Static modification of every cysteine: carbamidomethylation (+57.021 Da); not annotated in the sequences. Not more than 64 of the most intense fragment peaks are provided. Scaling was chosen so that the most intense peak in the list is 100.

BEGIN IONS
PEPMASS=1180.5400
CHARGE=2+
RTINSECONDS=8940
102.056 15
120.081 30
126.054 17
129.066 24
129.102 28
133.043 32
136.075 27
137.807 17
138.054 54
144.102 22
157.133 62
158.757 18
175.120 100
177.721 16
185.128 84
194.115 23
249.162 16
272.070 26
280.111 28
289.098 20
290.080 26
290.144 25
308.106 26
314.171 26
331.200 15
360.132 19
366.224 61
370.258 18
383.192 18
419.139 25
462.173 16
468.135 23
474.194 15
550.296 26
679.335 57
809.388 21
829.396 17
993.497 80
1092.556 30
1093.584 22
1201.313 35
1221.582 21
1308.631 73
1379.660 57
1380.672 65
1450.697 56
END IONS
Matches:
* ALECFCQAASEVGKEEFLDR via the M+1 peak (probable, 90%)
PTMs: only the fixed ones
Calculated mass: 2358.0620 Da
Explained intensity: 65%
Bond coverage: 13 of 19
Protein match: Nuclear pore complex protein Nup160 (NUP160, Q12769)
Location: 926-945
Species: Homo sapiens
Observed mass: 2359.065 Da (M+1 peak)
Residues whose order the peaks leave open: A1-L2, F5-Q7, G13-E15, F17-L18
Fragment ions: {"175.120": "y1+", "290.144": "y2+", "550.296": "y4+", "679.335": "y5+", "993.497": "y8+", "1092.556": "y9+", "1221.582": "y10+", "1308.631": "y11+", "1379.660": "y12+", "1450.697": "y13+", "185.128": "b2+", "314.171": "b3+", "474.194": "b4+", "157.133": "a2+", "272.070": "internal-EC-H2O", "280.111": "internal-CF-CO", "290.080": "internal-EC", "308.106": "internal-CF", "360.132": "internal-CQA", "468.135": "internal-CFC", "102.056": "immonium E", "120.081": "immonium F", "133.043": "immonium C(cam)", "1380.672": "y12+ 13C"}

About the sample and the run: Organism(s): Homo sapiens. The study maps proteome changes in primary human peripheral blood mononuclear cells after inflammatory stimulation and after treatment of activated cells with the glucocorticoid dexamethasone. This dataset holds the nuclear protein fraction of stimulated, dexamethasone-treated cells from three donors, each split into four fractions and measured twice. Conditions of this sample: material: peripheral blood mononuclear cells; treatment: inflammatory stimulation plus dexamethasone; extract: nuclear proteins; method: Q Exactive LC-MS/MS. Digestion was done with trypsin. Spectra were acquired by HCD fragmentation.